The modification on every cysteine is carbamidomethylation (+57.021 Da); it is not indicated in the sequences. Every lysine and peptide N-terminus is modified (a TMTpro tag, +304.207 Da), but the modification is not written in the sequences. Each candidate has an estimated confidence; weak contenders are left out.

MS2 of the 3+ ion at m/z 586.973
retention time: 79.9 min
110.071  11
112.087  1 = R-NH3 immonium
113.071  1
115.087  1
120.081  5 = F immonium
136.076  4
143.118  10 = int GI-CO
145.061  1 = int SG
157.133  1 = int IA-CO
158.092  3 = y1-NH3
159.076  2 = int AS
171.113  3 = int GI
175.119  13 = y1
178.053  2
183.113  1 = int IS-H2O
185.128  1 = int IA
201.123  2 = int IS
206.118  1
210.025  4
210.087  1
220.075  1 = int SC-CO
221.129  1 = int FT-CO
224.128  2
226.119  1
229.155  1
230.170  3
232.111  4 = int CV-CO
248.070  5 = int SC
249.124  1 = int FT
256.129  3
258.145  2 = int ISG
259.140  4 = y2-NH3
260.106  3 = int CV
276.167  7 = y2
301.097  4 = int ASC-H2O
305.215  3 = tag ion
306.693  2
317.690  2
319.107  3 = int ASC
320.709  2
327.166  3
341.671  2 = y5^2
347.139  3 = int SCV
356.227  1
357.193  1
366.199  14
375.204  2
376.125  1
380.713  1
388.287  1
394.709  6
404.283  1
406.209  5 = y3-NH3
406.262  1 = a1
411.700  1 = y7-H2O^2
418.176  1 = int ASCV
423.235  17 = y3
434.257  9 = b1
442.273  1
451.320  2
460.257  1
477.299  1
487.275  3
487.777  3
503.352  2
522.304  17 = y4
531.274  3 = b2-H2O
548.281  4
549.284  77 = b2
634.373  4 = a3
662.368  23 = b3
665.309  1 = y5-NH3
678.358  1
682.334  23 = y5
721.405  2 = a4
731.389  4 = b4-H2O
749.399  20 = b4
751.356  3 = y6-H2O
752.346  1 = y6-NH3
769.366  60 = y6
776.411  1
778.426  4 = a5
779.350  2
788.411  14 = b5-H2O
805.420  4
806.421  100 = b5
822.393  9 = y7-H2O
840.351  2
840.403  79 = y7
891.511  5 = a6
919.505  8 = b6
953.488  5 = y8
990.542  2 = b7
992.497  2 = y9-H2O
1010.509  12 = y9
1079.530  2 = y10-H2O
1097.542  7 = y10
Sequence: EDISGIASCVFTR (secure)
Mods: only the fixed ones
Chemical formula: C69[13C]7H124N18[15N]2O25S
Calculated mass: 1757.8943 Da
Share of listed intensity explained: 86%
Neutral mass: 1757.897 Da
Order not fixed by the main ion series: none

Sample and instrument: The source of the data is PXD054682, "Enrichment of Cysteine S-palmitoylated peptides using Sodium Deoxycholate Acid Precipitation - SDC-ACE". Organisms in this study: Acyrthosiphon pisum and Mus musculus. The sample: material: tissue membrane protein fraction (pooled TMT mix of six tissues); tmt channels: kidney, heart, brain, liver, brown adipose tissue, white adipose tissue (2 replicates each), tissue mixture; extract: SDC-ACE enriched de-palmitoylated peptides; method: TMTpro labelling, high pH RP fractionation, Orbitrap Exploris 480, HCD; fraction: high pH fraction 05. Digest: trypsin. Note that fragmentation was by HCD.